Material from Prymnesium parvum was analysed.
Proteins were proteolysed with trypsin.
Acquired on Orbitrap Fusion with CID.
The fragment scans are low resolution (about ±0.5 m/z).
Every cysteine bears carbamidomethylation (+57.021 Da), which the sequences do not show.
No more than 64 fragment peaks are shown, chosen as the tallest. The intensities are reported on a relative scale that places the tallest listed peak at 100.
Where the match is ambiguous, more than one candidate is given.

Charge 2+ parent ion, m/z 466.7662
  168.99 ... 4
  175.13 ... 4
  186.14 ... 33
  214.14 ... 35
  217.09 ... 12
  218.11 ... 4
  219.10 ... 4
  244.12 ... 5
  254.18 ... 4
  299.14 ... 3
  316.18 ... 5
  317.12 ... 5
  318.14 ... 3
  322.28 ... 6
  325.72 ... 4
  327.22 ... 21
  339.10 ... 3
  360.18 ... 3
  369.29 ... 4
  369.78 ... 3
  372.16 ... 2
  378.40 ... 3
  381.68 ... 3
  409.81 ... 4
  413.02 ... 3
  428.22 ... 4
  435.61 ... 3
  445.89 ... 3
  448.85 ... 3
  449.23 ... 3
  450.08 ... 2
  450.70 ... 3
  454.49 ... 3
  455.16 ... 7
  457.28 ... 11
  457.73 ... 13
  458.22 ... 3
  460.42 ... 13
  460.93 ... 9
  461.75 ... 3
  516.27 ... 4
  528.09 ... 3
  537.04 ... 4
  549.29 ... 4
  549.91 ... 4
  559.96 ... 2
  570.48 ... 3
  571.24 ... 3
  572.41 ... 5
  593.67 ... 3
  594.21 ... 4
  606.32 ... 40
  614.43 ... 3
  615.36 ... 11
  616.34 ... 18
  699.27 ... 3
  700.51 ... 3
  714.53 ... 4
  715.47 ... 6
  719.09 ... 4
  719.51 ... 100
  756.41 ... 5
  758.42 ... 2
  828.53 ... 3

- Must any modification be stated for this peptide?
  Modifications to report: none.

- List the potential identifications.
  {"NVLGQVFR": "secure"}

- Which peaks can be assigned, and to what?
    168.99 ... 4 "?"
  175.13 ... 4 "y1+"
  186.14 ... 33 "a2+"
  214.14 ... 35 "b2+"
  217.09 ... 12 "?"
  218.11 ... 4 "?"
  219.10 ... 4 "?"
  244.12 ... 5 "?"
  254.18 ... 4 "?"
  299.14 ... 3 "a3+"
  316.18 ... 5 "?"
  317.12 ... 5 "?"
  318.14 ... 3 "?"
  322.28 ... 6 "y2+"
  325.72 ... 4 "?"
  327.22 ... 21 "b3+"
  339.10 ... 3 "?"
  360.18 ... 3 "?"
  369.29 ... 4 "?"
  369.78 ... 3 "?"
  372.16 ... 2 "?"
  378.40 ... 3 "?"
  381.68 ... 3 "?"
  409.81 ... 4 "?"
  413.02 ... 3 "?"
  428.22 ... 4 "?"
  435.61 ... 3 "?"
  445.89 ... 3 "?"
  448.85 ... 3 "?"
  449.23 ... 3 "?"
  450.08 ... 2 "?"
  450.70 ... 3 "?"
  454.49 ... 3 "?"
  455.16 ... 7 "?"
  457.28 ... 11 "?"
  457.73 ... 13 "parent-H2O++"
  458.22 ... 3 "?"
  460.42 ... 13 "?"
  460.93 ... 9 "?"
  461.75 ... 3 "?"
  516.27 ... 4 "?"
  528.09 ... 3 "?"
  537.04 ... 4 "?"
  549.29 ... 4 "y4+"
  549.91 ... 4 "?"
  559.96 ... 2 "?"
  570.48 ... 3 "?"
  571.24 ... 3 "?"
  572.41 ... 5 "?"
  593.67 ... 3 "?"
  594.21 ... 4 "?"
  606.32 ... 40 "y5+"
  614.43 ... 3 "?"
  615.36 ... 11 "?"
  616.34 ... 18 "?"
  699.27 ... 3 "?"
  700.51 ... 3 "?"
  714.53 ... 4 "?"
  715.47 ... 6 "?"
  719.09 ... 4 "?"
  719.51 ... 100 "y6+"
  756.41 ... 5 "?"
  758.42 ... 2 "b7+"
  828.53 ... 3 "?"

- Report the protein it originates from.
  Plus3 domain-containing protein (AB1Y20_008421, A0AB34IT37), residues 357 to 364.